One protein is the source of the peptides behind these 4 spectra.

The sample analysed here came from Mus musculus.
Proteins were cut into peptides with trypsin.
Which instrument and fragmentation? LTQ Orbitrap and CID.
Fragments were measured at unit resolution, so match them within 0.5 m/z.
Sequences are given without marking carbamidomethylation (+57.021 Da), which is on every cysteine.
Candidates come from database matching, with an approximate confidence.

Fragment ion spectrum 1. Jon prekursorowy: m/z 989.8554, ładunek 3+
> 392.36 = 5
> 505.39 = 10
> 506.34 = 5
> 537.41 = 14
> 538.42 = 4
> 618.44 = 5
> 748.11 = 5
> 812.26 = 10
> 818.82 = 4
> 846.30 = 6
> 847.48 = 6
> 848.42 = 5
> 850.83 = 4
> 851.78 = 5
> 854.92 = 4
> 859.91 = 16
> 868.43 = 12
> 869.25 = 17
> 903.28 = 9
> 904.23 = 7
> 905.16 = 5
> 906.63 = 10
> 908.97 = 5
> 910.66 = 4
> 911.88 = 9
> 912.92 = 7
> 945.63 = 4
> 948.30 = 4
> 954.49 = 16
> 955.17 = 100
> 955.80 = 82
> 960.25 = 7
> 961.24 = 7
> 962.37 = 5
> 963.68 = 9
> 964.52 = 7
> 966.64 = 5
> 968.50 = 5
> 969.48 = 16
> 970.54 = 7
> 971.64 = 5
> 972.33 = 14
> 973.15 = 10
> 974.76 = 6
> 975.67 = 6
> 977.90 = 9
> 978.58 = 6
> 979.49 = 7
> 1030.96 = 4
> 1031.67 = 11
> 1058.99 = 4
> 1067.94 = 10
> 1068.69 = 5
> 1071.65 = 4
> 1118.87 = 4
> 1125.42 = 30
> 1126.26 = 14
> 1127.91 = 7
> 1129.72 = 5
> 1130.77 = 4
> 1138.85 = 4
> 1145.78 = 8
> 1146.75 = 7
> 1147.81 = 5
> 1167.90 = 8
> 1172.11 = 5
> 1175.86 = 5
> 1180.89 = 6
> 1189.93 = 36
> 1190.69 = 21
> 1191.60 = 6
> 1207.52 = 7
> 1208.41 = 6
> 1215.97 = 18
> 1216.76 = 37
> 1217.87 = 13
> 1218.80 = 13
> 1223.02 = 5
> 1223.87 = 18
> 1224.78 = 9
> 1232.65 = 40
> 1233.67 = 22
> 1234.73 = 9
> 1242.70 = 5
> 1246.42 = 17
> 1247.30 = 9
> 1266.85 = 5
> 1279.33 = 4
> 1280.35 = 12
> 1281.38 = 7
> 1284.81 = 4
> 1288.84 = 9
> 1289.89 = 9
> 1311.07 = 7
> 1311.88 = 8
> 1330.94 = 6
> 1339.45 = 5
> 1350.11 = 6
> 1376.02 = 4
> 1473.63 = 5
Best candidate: LTGHLGPVMCLTVDQISNGQDLIITGSK [90%]
Identified fragments:
1232.65,y12
1233.67,y12 isotope
1223.87,y23 2+
969.48,b18 2+
868.43,b16 2+
1031.67,y10
906.63,b9
505.39,y5
812.26,b15 2+
911.88,b17 2+
903.28,b17-H2O 2+
1288.84,b24 2+
1145.78,y11
974.76,y9
618.44,y6
392.36,y4
748.11,b14 2+
1339.45,b25 2+

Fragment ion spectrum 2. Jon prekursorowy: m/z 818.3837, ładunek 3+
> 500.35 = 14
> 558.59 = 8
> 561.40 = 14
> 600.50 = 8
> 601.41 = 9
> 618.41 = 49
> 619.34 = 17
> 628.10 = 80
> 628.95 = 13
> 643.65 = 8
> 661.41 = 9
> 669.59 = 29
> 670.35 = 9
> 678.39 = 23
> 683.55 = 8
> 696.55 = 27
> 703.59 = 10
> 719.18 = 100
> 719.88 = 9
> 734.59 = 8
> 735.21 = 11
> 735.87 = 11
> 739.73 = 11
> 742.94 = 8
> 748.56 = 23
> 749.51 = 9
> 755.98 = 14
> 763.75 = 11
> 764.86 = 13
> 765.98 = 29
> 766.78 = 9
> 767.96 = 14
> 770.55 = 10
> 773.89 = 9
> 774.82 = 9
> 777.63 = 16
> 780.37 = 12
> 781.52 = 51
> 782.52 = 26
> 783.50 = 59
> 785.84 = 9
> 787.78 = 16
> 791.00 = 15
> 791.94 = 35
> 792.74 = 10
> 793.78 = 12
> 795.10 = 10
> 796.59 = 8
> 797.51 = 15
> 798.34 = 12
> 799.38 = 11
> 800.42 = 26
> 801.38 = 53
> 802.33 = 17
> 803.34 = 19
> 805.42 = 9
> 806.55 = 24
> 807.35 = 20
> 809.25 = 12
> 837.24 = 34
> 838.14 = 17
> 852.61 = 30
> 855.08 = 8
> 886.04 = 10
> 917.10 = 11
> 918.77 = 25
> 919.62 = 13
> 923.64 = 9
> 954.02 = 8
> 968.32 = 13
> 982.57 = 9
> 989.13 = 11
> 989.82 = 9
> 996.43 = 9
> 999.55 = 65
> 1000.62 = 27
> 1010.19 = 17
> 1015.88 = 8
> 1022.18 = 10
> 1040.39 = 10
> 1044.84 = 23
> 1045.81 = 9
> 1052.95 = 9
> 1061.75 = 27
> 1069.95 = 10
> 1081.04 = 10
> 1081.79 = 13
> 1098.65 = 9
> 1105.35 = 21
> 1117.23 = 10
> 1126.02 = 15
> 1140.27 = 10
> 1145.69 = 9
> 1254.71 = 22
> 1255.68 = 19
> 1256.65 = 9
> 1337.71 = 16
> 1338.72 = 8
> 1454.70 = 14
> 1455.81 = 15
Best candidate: LIEGCFEGYNATVFAYGQTGAGK [99%]
Identified fragments:
719.18,b13-H2O 2+
628.10,b11 2+
999.55,y10
801.38,b14 2+
781.52,y8
618.41,y7
837.24,b15 2+
852.61,y9
1061.75,b19 2+
1000.62,y10 isotope
782.52,y8 isotope
918.77,b16 2+
678.39,b12 2+
1254.71,b11
1255.68,b11 isotope
619.34,y7 isotope
1337.71,b12-H2O
1455.81,b13 isotope
561.40,y6
1454.70,b13
1098.65,y11
601.41,y7-NH3
982.57,y10-NH3
1338.72,b12-H2O isotope
600.50,y12 2+ or y7-H2O

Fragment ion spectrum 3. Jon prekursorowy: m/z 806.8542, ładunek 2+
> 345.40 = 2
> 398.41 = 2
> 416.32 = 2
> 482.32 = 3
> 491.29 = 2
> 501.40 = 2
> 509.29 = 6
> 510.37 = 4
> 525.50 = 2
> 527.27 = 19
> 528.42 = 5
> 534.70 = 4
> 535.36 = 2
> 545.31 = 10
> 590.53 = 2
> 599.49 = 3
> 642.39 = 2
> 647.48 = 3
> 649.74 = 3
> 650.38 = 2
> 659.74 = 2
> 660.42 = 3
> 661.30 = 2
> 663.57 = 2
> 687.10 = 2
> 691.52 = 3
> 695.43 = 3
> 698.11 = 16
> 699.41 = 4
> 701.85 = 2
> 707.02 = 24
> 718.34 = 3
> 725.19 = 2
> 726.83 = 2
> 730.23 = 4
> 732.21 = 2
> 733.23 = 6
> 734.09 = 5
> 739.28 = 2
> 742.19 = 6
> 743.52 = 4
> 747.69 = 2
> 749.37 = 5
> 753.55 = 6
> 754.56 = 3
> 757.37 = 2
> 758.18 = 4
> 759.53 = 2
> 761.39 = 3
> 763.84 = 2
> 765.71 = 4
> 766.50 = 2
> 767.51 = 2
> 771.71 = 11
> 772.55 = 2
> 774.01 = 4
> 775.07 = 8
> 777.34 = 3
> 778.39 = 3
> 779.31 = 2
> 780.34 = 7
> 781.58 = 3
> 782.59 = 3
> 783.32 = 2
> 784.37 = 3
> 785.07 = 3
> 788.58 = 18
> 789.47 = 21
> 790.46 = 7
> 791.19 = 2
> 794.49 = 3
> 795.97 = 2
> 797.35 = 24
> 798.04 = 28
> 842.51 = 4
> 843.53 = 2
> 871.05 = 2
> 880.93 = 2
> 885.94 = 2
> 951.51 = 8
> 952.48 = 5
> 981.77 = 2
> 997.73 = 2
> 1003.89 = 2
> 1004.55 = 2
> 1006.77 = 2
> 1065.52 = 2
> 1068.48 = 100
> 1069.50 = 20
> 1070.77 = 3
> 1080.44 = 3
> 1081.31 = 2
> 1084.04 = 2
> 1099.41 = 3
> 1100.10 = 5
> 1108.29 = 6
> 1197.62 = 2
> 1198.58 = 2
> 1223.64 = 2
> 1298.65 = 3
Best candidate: TVNTEPEM[+15.9949]M[+15.9949]QCLK [99%]
Identified fragments:
1068.48,y8
798.04,p-H2O 2+
707.02,y11 2+
1069.50,y8 isotope
527.27,b5-H2O
698.11,y11-H2O 2+
545.31,b5
842.51,y6
1298.65,y10
695.43,y5
843.53,y6 isotope
1197.62,y9
1198.58,y9 isotope
642.39,b6

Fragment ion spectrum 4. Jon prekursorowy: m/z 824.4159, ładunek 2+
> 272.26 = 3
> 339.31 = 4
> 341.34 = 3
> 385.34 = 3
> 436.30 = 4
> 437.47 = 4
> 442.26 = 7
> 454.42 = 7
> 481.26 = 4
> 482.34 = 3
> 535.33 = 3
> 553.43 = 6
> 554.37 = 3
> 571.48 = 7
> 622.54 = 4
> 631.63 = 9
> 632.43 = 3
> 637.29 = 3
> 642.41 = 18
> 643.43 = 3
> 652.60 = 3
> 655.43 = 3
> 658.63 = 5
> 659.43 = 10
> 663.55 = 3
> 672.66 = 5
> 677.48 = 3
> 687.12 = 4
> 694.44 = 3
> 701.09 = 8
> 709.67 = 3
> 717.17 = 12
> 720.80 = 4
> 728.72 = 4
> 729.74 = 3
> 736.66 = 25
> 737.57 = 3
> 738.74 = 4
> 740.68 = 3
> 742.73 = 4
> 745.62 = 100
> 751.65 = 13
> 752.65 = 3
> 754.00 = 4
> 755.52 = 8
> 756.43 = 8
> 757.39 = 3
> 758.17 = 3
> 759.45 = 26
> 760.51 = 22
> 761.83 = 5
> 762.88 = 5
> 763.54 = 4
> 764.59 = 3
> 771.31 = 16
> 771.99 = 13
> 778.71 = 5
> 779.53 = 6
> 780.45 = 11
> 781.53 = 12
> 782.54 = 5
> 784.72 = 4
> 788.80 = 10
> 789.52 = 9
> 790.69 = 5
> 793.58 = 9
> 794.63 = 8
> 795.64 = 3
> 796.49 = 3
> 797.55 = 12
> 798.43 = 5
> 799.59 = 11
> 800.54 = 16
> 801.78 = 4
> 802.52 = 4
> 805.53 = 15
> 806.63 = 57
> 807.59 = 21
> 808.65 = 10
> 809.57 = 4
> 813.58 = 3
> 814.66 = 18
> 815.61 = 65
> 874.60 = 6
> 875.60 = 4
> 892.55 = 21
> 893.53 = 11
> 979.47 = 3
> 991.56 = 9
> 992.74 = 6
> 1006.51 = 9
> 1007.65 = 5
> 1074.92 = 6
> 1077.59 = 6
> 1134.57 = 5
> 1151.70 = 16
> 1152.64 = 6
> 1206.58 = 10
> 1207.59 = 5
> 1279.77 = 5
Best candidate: ASPLQCVHIAEGHTK [99%]
Identified fragments:
745.62,y13 2+
815.61,p-H2O 2+
736.66,y13-H2O 2+
892.55,y8
642.41,y6
1151.70,y10
751.65,b14 2+
1206.58,b11
1006.51,b9
991.56,y9
756.43,b7
755.52,y7
442.26,y4
571.48,y5
1077.59,b10
1152.64,y10 isotope
553.43,y5-H2O
874.60,y8-H2O
992.74,y9 isotope
1134.57,y10-NH3
1007.65,b9 isotope
1279.77,y11
1207.59,b11 isotope
385.34,y3
757.39,b7 isotope
643.43,y6 isotope
341.34,a4

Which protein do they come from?
Kinesin-like protein KIF21A (Kif21a, Q9QXL2).